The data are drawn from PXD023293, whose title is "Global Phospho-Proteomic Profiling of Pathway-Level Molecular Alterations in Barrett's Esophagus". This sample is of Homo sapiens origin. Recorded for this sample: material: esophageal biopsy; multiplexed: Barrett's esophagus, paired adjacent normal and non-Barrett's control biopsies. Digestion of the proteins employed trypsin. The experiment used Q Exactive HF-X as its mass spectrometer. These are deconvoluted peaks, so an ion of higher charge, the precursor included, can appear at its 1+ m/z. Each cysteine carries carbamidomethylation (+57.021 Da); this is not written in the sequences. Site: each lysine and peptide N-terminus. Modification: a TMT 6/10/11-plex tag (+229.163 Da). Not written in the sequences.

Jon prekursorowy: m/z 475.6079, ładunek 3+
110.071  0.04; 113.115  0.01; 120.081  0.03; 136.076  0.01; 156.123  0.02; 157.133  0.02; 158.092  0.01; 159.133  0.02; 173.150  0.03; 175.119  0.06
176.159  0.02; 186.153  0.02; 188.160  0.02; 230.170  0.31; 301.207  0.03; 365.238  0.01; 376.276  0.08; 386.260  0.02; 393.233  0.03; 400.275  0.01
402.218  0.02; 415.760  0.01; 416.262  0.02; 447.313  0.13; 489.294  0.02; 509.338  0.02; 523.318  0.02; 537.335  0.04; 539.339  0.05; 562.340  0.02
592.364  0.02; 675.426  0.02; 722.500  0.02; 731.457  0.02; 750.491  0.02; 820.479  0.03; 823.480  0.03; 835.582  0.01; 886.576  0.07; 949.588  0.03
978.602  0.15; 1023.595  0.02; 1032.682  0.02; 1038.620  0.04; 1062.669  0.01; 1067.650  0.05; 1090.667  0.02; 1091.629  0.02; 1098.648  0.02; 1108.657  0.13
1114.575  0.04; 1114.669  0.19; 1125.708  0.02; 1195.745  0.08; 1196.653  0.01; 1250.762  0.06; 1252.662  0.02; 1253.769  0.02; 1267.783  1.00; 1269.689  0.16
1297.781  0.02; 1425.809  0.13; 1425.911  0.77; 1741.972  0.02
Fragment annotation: 120.081 is imm F, 158.092 is y1-NH3, 175.119 is y1, 230.170 is tag ion, 402.218 is b2, 415.760 is b4²⁺, 489.294 is b5²⁺, 1023.595 is y6, 1062.669 is a6, 1090.667 is b6
Peptide: GDKAFLCR 0.90
PTMs: only the fixed ones
Error: +0.5 ppm
Matched intensity: 11%
Backbone bonds with an ion: 5 of 7
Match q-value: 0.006
Taxon: Homo sapiens
Measured neutral mass: 1423.802 Da
Stretches of unproven order: G1-D2, K3-A4